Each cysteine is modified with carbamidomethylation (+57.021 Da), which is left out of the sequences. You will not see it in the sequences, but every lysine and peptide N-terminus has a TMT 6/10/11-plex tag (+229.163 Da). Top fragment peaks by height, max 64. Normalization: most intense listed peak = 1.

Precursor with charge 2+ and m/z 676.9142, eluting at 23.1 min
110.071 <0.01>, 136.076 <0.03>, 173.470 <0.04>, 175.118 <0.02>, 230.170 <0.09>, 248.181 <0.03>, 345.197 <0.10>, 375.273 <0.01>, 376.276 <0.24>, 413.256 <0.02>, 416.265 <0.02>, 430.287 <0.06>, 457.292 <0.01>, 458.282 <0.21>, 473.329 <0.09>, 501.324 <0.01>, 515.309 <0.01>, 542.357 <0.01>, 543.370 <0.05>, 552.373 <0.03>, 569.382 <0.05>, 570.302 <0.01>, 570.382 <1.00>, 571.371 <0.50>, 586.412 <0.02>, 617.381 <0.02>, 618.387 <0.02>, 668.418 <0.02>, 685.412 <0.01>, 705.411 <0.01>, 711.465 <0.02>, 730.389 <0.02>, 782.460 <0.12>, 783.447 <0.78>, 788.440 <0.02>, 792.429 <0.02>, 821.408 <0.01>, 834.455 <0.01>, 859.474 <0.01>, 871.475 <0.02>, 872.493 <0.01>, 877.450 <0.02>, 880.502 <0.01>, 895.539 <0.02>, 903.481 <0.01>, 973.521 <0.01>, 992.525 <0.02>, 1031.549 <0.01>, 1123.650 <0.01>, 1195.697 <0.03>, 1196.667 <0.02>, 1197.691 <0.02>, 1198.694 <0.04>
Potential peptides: {"DLLPN(deam)PPK": "high, 99%"}
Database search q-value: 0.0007; Protein match: Maltose/maltodextrin-binding periplasmic protein (malE, P0AEX9); Residues: 146-153; Protein's organism: Escherichia coli; Neutral mass: 1351.814 Da; Order not shown by the fragments: none
Peak annotations:
* 230.170 = tag ion
* 345.197 = b1
* 376.276 = y1
* 430.287 = a2
* 458.282 = b2
* 473.329 = y2
* 543.370 = a3
* 552.373 = y3-H2O
* 570.382 = y3
* 571.371 = b3
* 668.418 = b4
* 685.412 = y4
* 782.460 = y5
* 783.447 = b5
* 880.502 = b6
* 895.539 = y6

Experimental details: The sample material stems from Chlamydomonas reinhardtii. Sample conditions: material: extracellular vesicles from culture medium. Cleaved with trypsin. Fragment spectra were generated by HCD and measured on Orbitrap Fusion.